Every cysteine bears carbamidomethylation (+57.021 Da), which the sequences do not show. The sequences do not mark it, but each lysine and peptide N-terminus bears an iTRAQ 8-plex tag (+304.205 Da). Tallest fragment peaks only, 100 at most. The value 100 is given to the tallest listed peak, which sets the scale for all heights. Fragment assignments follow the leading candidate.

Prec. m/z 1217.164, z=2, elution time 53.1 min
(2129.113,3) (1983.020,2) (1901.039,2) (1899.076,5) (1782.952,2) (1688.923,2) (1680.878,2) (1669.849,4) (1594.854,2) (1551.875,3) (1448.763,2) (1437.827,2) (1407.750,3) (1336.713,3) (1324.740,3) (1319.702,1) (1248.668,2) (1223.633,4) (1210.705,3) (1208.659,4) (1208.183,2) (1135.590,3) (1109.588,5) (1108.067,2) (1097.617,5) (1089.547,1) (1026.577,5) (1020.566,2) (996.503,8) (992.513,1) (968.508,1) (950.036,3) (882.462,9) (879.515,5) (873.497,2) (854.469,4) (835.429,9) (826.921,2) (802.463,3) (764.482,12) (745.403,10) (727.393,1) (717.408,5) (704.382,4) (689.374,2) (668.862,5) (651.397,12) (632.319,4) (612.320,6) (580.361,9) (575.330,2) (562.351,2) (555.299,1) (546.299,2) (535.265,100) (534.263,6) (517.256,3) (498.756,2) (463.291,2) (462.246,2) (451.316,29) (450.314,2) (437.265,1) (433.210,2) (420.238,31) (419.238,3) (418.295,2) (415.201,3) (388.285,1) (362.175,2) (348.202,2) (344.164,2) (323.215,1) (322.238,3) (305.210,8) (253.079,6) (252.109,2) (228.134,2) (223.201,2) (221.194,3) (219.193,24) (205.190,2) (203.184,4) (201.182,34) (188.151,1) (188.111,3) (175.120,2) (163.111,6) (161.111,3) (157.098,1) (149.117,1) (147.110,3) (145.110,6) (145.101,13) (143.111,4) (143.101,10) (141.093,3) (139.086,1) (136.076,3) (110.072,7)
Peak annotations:
451.316 y1
580.361 y2
651.397 y3
764.482 y4
879.515 y5
1026.577 y6
1097.617 y7
1210.705 y8
1324.740 y9
1437.827 y10
1551.875 y11
1688.923 y12
1899.076 y14
950.036 y14²⁺
420.238 b1
535.265 b2
632.319 b3
745.403 b4
882.462 b5
996.503 b6
1109.588 b7
1223.633 b8
612.320 b8²⁺
1336.713 b9
668.862 b9²⁺
1407.750 b10
704.382 b10²⁺
1669.849 b12
835.429 b12²⁺
1983.020 b15
562.351 y2-H2O
517.256 b2-H2O
727.393 b4-H2O
1319.702 b9-NH3
826.921 b12-NH3²⁺
717.408 a4
854.469 a5
968.508 a6
1208.659 parent-NH3²⁺
228.134 int(NL)
252.109 int(HN)
348.202 int(PLH)
462.246 int(PLHN)
575.330 int(PLHNL)
689.374 int(PLHNLN)
110.072 imm. H
305.210 whole tag
Sequence: DDPLHNLNLAFDIAEK
Conf.: 0.99
Modifications: only the fixed ones
Calculated monoisotopic mass: 2432.3161 Da
Matched intensity: 64%
Cleavages seen: 15 of 15
Source protein: Putative alpha-actinin, sarcomeric isoform X2 (C7M84_004825, A0A423TJG5)

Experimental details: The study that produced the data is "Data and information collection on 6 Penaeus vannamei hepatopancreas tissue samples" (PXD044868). Species of origin: Penaeus vannamei. The sample: material: hepatopancreas; treatment: white spot syndrome virus infection; time: 12 h post infection. Peptides were generated by digestion with trypsin. Spectrometer: Q Exactive HF.